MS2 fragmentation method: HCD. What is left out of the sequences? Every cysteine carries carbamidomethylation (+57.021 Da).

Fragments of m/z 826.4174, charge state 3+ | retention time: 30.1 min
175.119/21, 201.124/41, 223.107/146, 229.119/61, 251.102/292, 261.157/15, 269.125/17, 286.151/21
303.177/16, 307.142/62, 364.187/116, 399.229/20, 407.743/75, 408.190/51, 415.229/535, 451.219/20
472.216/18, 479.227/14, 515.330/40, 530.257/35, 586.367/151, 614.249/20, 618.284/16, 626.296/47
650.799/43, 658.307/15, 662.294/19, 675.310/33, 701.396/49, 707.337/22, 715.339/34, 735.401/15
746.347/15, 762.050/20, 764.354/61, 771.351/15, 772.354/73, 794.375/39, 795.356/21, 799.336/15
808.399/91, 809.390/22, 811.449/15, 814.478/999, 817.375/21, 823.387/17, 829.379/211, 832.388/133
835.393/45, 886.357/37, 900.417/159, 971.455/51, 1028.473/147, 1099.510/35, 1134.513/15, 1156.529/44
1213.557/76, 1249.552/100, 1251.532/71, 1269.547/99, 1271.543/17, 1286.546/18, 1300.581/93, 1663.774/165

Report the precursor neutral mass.
(m/z − 1.00728) × 3 = 2476.230 Da.

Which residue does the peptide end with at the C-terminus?
Residue: lysine (K).

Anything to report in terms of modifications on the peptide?
Yes. Mods: carbamylation on the N-terminus.

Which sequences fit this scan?
#1 [Carbamyl]-GGKKSGKKSYLSGGAGAAGGGGADPGNK: strong, 90%

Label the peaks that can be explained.
201.12 is internal LS, 223.11 is internal SY-CO, 251.10 is internal SY, 261.16 is y_2, 269.13 is b_3-NH3, 286.15 is b_3, 364.19 is internal SYL, 399.23 is b_8-NH3²⁺, 407.74 is b_8²⁺, 415.23 is y_4, 451.22 is internal SYLS, 530.26 is y_5, 650.80 is y_17²⁺, 658.31 is y_7, 707.34 is y_18²⁺, 715.34 is y_8, 772.35 is y_9, 814.48 is b_8, 823.39 is y_20-H2O²⁺, 829.38 is y_10, 832.39 is y_20²⁺, 900.42 is y_11, 971.46 is y_12, 1028.47 is y_13, 1099.51 is y_14, 1156.53 is y_15, 1213.56 is y_16, 1300.58 is y_17, 1663.77 is y_20

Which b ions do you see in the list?
b3 and b8.

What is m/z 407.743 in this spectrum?
That peak, m/z 407.743, is b_8²⁺: the first 8 residues (GGKKSGKK), charge 2+.

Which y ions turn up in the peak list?
y2, y4, y5, y7, y8, y9, y10, y11, y12, y13, y14, y15, y16, y17, y18 and y20.

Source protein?
Transcriptional repressor protein YY1 (YY1, P25490), residues 176 to 203.